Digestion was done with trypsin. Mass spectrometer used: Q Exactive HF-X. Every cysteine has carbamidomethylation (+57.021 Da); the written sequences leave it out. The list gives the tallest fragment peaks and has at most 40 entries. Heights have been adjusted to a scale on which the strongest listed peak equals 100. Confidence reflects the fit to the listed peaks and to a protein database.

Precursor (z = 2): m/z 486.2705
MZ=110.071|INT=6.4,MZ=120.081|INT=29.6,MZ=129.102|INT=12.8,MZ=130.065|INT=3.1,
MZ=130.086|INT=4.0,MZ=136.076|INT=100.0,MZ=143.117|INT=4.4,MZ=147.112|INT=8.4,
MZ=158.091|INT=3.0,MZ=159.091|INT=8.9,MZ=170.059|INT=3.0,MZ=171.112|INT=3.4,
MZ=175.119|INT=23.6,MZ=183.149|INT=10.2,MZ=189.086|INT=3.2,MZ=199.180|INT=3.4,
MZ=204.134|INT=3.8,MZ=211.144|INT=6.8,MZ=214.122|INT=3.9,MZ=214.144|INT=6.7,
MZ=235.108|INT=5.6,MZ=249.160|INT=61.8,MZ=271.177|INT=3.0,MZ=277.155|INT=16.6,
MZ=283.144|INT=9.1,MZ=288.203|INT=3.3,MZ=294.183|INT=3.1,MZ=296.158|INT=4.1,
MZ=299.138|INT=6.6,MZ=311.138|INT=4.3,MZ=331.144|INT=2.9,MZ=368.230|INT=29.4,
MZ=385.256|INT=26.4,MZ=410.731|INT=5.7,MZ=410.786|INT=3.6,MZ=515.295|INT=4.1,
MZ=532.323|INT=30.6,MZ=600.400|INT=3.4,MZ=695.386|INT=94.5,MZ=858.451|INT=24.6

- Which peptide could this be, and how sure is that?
  LYYFPIR (confidence 99%)

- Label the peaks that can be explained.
  120.081 is immonium F | 136.076 is immonium Y | 158.091 is y1-NH3 | 175.119 is y1 | 183.149 is internal PI-CO | 211.144 is internal PI | 249.160 is a2 | 271.177 is y2-NH3 | 277.155 is b2 | 283.144 is internal YF-CO | 288.203 is y2 | 311.138 is internal YF | 368.230 is y3-NH3 | 385.256 is y3 | 515.295 is y4-NH3 | 532.323 is y4 | 695.386 is y5 | 858.451 is y6

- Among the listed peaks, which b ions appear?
  b2.

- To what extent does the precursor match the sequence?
  The calculated m/z equals 486.2711; accordingly, the error equals -1.2 ppm.